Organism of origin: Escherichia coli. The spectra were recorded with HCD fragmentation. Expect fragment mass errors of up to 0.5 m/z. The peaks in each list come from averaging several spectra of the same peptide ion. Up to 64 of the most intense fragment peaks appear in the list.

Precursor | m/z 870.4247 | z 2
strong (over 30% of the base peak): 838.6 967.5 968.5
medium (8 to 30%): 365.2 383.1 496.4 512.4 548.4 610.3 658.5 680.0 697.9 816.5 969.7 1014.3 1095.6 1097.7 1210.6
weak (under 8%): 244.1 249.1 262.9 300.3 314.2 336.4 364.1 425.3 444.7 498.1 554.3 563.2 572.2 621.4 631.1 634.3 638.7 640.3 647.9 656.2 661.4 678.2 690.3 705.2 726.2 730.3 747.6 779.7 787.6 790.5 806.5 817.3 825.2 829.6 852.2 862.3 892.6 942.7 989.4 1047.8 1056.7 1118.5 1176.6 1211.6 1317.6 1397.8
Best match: Q[Gln->pyro-Glu]AVTM[Oxidation]DKPFLNAYSR (prob. 0.99)
PTMs: cyclisation to pyroglutamate on Q1 and oxidation on M5
Formula: C77H118N20O24S
Calculated mass: 1738.8349 Da
Intensity explained: 44%
Bond coverage: 7 of 14
Protein match: Malate synthase A (aceB, P08997)
Stretches of unproven order: Q1-T4, P8-L10, Y13-R15
Ion assignments: y_2-H2O at 244.1, b_4-H2O at 365.2, b_4 at 383.1, y_3 at 425.3, y_4 at 496.4, b_5-H2O at 512.4, y_9 2+ at 548.4, y_5 at 610.3, b_12 2+ at 658.5, y_8 at 967.5, y_8 13C at 968.5, y_9 at 1095.6, y_10 at 1210.6, y_10 13C at 1211.6